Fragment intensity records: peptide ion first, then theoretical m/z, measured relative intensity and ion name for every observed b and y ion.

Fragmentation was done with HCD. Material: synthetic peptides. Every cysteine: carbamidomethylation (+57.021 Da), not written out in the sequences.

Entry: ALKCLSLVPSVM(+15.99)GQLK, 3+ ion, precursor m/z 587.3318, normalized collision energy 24
* mass_to_charge 147.113 relInt 1 ion y1+
* mass_to_charge 337.189 relInt 2 ion b6++
* mass_to_charge 393.731 relInt 5 ion b7++
* mass_to_charge 438.236 relInt 100 ion y8++
* mass_to_charge 443.265 relInt 5 ion b8++
* mass_to_charge 445.277 relInt 1 ion y4+
* mass_to_charge 487.771 relInt 5 ion y9++
* mass_to_charge 491.791 relInt 1 ion b9++
* mass_to_charge 586.338 relInt 1 ion b5+
* mass_to_charge 587.829 relInt 5 ion y11++
* mass_to_charge 592.312 relInt 4 ion y5+
* mass_to_charge 673.370 relInt 5 ion b6+
* mass_to_charge 691.381 relInt 3 ion y6+
* mass_to_charge 778.413 relInt 6 ion y7+
* mass_to_charge 786.454 relInt 33 ion b7+
* mass_to_charge 788.433 relInt 2 ion y14++
* mass_to_charge 875.466 relInt 78 ion y8+
* mass_to_charge 885.523 relInt 23 ion b8+
* mass_to_charge 974.534 relInt 1 ion y9+

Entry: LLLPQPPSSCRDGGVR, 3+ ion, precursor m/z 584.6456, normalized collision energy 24
* mass_to_charge 175.119 relInt 1 ion y1+
* mass_to_charge 227.175 relInt 32 ion b2+
* mass_to_charge 340.259 relInt 8 ion b3+
* mass_to_charge 388.230 relInt 1 ion y4+
* mass_to_charge 437.312 relInt 1 ion b4+
* mass_to_charge 497.230 relInt 1 ion y9++
* mass_to_charge 503.257 relInt 1 ion y5+
* mass_to_charge 545.757 relInt 2 ion y10++
* mass_to_charge 565.371 relInt 1 ion b5+
* mass_to_charge 594.283 relInt 38 ion y11++
* mass_to_charge 658.312 relInt 4 ion y12++
* mass_to_charge 706.839 relInt 100 ion y13++
* mass_to_charge 763.381 relInt 19 ion y14++
* mass_to_charge 819.389 relInt 1 ion y7+
* mass_to_charge 819.923 relInt 3 ion y15++

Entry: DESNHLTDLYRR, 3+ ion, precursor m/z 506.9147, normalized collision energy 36
* mass_to_charge 175.119 relInt 46 ion y1+
* mass_to_charge 245.077 relInt 36 ion b2+
* mass_to_charge 247.645 relInt 2 ion y3++
* mass_to_charge 304.187 relInt 100 ion y4++
* mass_to_charge 331.220 relInt 3 ion y2+
* mass_to_charge 332.109 relInt 5 ion b3+
* mass_to_charge 361.701 relInt 4 ion y5++
* mass_to_charge 412.225 relInt 27 ion y6++
* mass_to_charge 468.767 relInt 61 ion y7++
* mass_to_charge 494.283 relInt 5 ion y3+
* mass_to_charge 537.296 relInt 48 ion y8++
* mass_to_charge 583.211 relInt 6 ion b5+
* mass_to_charge 594.318 relInt 23 ion y9++
* mass_to_charge 607.367 relInt 20 ion y4+
* mass_to_charge 637.834 relInt 63 ion y10++
* mass_to_charge 696.295 relInt 1 ion b6+
* mass_to_charge 702.355 relInt 2 ion y11++
* mass_to_charge 722.394 relInt 3 ion y5+
* mass_to_charge 797.342 relInt 1 ion b7+
* mass_to_charge 823.442 relInt 9 ion y6+
* mass_to_charge 912.369 relInt 3 ion b8+
* mass_to_charge 936.526 relInt 4 ion y7+

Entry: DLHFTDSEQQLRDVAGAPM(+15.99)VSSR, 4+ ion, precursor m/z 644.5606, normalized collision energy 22
* mass_to_charge 175.119 relInt 1 ion y1+
* mass_to_charge 224.629 relInt 1 ion y4++
* mass_to_charge 262.151 relInt 1 ion y2+
* mass_to_charge 346.673 relInt 100 ion y6++
* mass_to_charge 349.183 relInt 4 ion y3+
* mass_to_charge 366.177 relInt 1 ion b3+
* mass_to_charge 382.192 relInt 3 ion y7++
* mass_to_charge 410.703 relInt 1 ion y8++
* mass_to_charge 446.221 relInt 1 ion y9++
* mass_to_charge 448.251 relInt 6 ion y4+
* mass_to_charge 473.201 relInt 1 ion b8++
* mass_to_charge 513.246 relInt 1 ion b4+
* mass_to_charge 529.246 relInt 1 ion b13+++
* mass_to_charge 537.230 relInt 1 ion b9++
* mass_to_charge 553.269 relInt 2 ion y11++
* mass_to_charge 562.269 relInt 3 ion b14+++
* mass_to_charge 585.948 relInt 3 ion b15+++
* mass_to_charge 595.287 relInt 4 ion y5+
* mass_to_charge 601.260 relInt 1 ion b10++
* mass_to_charge 604.955 relInt 4 ion b16+++
* mass_to_charge 614.293 relInt 1 ion b5+
* mass_to_charge 616.307 relInt 1 ion y17+++
* mass_to_charge 631.320 relInt 1 ion y12++
* mass_to_charge 660.985 relInt 1 ion b18+++
* mass_to_charge 687.862 relInt 1 ion y13++
* mass_to_charge 692.340 relInt 21 ion y6+
* mass_to_charge 709.997 relInt 1 ion b19+++
* mass_to_charge 729.320 relInt 1 ion b6+
* mass_to_charge 735.852 relInt 1 ion b12++
* mass_to_charge 737.355 relInt 1 ion y20+++
* mass_to_charge 751.891 relInt 1 ion y14++
* mass_to_charge 763.377 relInt 1 ion y7+
* mass_to_charge 793.366 relInt 4 ion b13++
* mass_to_charge 815.920 relInt 1 ion y15++
* mass_to_charge 820.398 relInt 2 ion y8+
* mass_to_charge 842.900 relInt 6 ion b14++
* mass_to_charge 878.418 relInt 4 ion b15++
* mass_to_charge 891.435 relInt 1 ion y9+
* mass_to_charge 906.929 relInt 21 ion b16++
* mass_to_charge 942.448 relInt 33 ion b17++
* mass_to_charge 945.395 relInt 1 ion b8+
* mass_to_charge 1064.492 relInt 1 ion b19++

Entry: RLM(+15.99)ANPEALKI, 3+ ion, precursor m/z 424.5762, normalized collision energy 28
* mass_to_charge 132.102 relInt 36 ion y1+
* mass_to_charge 209.118 relInt 47 ion b3++
* mass_to_charge 260.197 relInt 50 ion y2+
* mass_to_charge 270.192 relInt 23 ion b2+
* mass_to_charge 301.658 relInt 16 ion b5++
* mass_to_charge 335.710 relInt 76 ion y6++
* mass_to_charge 373.281 relInt 8 ion y3+
* mass_to_charge 417.228 relInt 71 ion b3+
* mass_to_charge 444.318 relInt 33 ion y4+
* mass_to_charge 488.265 relInt 42 ion b4+
* mass_to_charge 558.310 relInt 5 ion y10++
* mass_to_charge 573.361 relInt 22 ion y5+
* mass_to_charge 602.308 relInt 100 ion b5+
* mass_to_charge 670.413 relInt 63 ion y6+

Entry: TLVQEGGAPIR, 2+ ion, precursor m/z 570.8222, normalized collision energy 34
* mass_to_charge 175.119 relInt 18 ion y1+
* mass_to_charge 215.139 relInt 39 ion b2+
* mass_to_charge 288.203 relInt 2 ion y2+
* mass_to_charge 314.207 relInt 4 ion b3+
* mass_to_charge 385.256 relInt 7 ion y3+
* mass_to_charge 414.222 relInt 1 ion y8++
* mass_to_charge 456.293 relInt 3 ion y4+
* mass_to_charge 513.314 relInt 4 ion y5+
* mass_to_charge 570.336 relInt 100 ion y6+
* mass_to_charge 699.378 relInt 30 ion y7+
* mass_to_charge 827.437 relInt 29 ion y8+
* mass_to_charge 926.505 relInt 20 ion y9+